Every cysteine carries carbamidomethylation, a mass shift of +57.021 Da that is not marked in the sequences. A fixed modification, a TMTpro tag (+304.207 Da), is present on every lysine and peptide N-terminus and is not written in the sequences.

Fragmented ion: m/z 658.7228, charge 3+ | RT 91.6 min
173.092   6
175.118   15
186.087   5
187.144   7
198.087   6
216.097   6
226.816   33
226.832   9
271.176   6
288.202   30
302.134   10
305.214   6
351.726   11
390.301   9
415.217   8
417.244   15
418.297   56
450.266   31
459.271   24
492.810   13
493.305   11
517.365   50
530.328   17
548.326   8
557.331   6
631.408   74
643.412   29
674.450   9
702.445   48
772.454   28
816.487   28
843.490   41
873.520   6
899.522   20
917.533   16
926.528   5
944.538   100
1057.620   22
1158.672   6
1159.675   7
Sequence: LVNANTITAELLELR
P(correct): 99%
Modifications: only the fixed ones | Precursor mass error: -0.8 ppm | Explained intensity: 81% | Backbone bonds with an ion: 14 of 14 | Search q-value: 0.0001 | Protein: Adventurous gliding motility protein S (B9G79_07340, A0A1Z3NDB2) | Position in protein: 90-104
Fragment ions:
173.092   6 [int(TA)]
175.118   15 [y1+]
186.087   5 [int(NA)]
187.144   7 [n/a]
198.087   6 [int(NT-H2O)]
216.097   6 [int(NT)]
226.816   33 [n/a]
226.832   9 [n/a]
271.176   6 [y2-NH3+]
288.202   30 [y2+]
302.134   10 [int(TAE)]
305.214   6 [intact tag]
351.726   11 [n/a]
390.301   9 [a1+]
415.217   8 [int(ITAE)]
417.244   15 [y3+]
418.297   56 [b1+]
450.266   31 [n/a]
459.271   24 [n/a]
492.810   13 [n/a]
493.305   11 [n/a]
517.365   50 [b2+]
530.328   17 [y4+]
548.326   8 [n/a]
557.331   6 [n/a]
631.408   74 [b3+]
643.412   29 [y5+]
674.450   9 [a4+]
702.445   48 [b4+]
772.454   28 [y6+]
816.487   28 [b5+]
843.490   41 [y7+]
873.520   6 [n/a]
899.522   20 [b6-H2O+]
917.533   16 [b6+]
926.528   5 [y8-H2O+]
944.538   100 [y8+]
1057.620   22 [y9+]
1158.672   6 [y10+]
1159.675   7 [y10+ isotope]

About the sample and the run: Source species: Bdellovibrio bacteriovorus HD100. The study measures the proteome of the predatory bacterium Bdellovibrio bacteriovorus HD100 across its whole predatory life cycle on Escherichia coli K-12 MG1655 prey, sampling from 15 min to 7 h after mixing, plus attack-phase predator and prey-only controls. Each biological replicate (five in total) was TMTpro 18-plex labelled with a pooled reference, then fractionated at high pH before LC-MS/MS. Digestion enzyme: trypsin. Measurements were performed with Orbitrap Fusion Lumos as the instrument.